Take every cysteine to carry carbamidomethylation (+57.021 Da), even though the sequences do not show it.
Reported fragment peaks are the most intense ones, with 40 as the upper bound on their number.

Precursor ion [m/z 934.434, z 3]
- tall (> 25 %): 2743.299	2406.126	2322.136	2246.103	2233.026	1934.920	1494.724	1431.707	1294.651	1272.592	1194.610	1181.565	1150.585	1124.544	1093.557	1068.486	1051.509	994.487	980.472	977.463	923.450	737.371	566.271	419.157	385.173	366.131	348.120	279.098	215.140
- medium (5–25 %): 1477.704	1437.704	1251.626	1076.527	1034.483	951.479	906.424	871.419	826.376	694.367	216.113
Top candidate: YDSAPATDGSGTALGWTVAWK[+100.0160]NNYR 40%; other 60%
Precursor neutral mass: 2800.280 Da
Identified fragments: [(566.271, "y4"), (980.472, "y6"), (1051.509, "y7"), (1150.585, "y8"), (1251.626, "y9"), (1437.704, "y10"), (1494.724, "y11"), (279.098, "b2"), (366.131, "b3"), (1034.483, "y7-NH3"), (1477.704, "y11-NH3"), (348.120, "b3-H2O"), (419.157, "b4-H2O"), (385.173, "PATD internal")]

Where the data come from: Species: Enterobacter cloacae. Sample conditions: strain: ATCC 23355; material: cell lysate; extract: streptavidin enrichment of click-labelled proteins. Cleaved with trypsin. Mass spectrometer: Q Exactive Plus. Fragment m/z values are singly charged equivalents where a charge could be assigned, and as recorded otherwise.